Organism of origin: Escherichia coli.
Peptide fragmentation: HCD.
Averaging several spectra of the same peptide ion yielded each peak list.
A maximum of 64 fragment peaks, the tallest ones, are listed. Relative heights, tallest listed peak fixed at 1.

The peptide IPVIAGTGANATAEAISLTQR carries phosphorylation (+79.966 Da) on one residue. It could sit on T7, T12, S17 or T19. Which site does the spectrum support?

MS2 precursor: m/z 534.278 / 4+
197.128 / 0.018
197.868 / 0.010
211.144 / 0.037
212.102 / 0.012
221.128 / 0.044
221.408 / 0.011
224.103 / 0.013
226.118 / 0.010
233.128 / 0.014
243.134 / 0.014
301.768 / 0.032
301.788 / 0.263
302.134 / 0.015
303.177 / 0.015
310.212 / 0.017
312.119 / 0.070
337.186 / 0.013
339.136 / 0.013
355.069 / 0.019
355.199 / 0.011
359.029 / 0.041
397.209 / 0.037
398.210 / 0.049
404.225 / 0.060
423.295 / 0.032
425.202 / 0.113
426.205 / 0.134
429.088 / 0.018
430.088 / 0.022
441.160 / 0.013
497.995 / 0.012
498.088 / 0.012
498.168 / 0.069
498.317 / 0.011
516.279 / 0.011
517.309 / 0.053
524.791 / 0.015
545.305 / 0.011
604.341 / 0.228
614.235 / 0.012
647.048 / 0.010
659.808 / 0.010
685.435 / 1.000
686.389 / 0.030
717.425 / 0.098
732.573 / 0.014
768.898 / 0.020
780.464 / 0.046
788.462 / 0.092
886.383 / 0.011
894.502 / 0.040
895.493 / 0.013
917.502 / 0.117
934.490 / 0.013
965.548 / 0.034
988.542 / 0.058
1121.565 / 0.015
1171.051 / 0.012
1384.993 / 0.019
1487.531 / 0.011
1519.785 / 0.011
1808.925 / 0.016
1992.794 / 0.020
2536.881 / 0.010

The modification is assigned to T12: IPVIAGTGANAT[+79.9663]AEAISLTQR. The observation of b9 at 780.464, b10 at 894.502 and b11 at 965.548 is consistent with T12 and inconsistent with T7. A modification at T12 accounts for y5 at 604.341, y6 at 717.425 and y8 at 917.502, whereas one at S17 does not. Putting the modification on T12 matches y5 at 604.341, y6 at 717.425 and y8 at 917.502; putting it on T19 does not.

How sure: 98%
Marked peaks:
b2 211.14
y2 303.18
b3 310.21
y3 404.23
b4 423.30
y4 517.31
y5 604.34
y6 717.43
b9 780.46
y7 788.46
b10 894.50
b10+i 895.49
y8 917.50
b11 965.55
y9 988.54